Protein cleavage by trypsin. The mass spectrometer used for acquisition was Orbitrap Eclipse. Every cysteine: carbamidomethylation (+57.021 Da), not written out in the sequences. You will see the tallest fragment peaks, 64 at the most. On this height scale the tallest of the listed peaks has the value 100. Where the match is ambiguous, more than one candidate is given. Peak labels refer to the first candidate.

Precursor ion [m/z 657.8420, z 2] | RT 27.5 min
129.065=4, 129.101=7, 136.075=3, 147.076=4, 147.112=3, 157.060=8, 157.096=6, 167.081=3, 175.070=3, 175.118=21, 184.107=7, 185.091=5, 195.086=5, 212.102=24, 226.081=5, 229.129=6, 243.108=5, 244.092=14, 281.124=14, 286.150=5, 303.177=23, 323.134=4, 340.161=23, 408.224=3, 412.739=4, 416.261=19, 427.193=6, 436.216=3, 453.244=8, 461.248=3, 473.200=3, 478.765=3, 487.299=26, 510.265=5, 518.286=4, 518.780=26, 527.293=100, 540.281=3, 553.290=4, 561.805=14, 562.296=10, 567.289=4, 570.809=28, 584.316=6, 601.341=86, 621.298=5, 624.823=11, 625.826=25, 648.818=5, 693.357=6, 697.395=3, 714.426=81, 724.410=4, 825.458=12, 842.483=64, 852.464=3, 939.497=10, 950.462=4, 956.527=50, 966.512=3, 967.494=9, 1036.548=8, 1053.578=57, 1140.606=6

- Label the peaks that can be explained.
  - y9^2, 527.293
- y5, 601.341
- y6, 714.426
- y7, 842.483
- y9, 1053.578
- y8, 956.527
- y10^2, 570.809
- y4, 487.299
- y9-NH3^2, 518.780
- int. PN, 212.102
- int. PNQ, 340.161
- y2, 303.177
- y1, 175.118
- y3, 416.261
- b3-H2O, 244.092
- y10-H2O^2, 561.805
- y7-NH3, 825.458
- y10-NH3^2, 562.296
- y8-NH3, 939.497
- b2-H2O, 157.060
- y9-NH3, 1036.548
- int. PNQL, 453.244
- int. PN-CO, 184.107
- int. SP-CO, 157.096
- y10, 1140.606
- int. SPNQ, 427.193
- y5-NH3, 584.316
- y2-NH3, 286.150
- int. NQ, 243.108
- int. SP, 185.091
- int. PNQLN, 567.289
- a2, 147.076
- y8^2, 478.765
- int. SP-H2O, 167.081
- y6-NH3, 697.395
- b5, 473.200
- b2, 175.070

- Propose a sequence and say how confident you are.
  SSSPNQLNAIQR, probability 99%

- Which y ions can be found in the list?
  y1, y2, y3, y4, y5, y6, y7, y8, y9 and y10.

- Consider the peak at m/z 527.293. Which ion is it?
  The ion y9^2 accounts for m/z 527.293: the last 9 residues (PNQLNAIQR), charge 2+.

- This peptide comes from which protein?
  Plastid-lipid-associated protein 12 (KIW84_066462, A0A9D5A8M4, Pisum sativum), residues 62 to 73.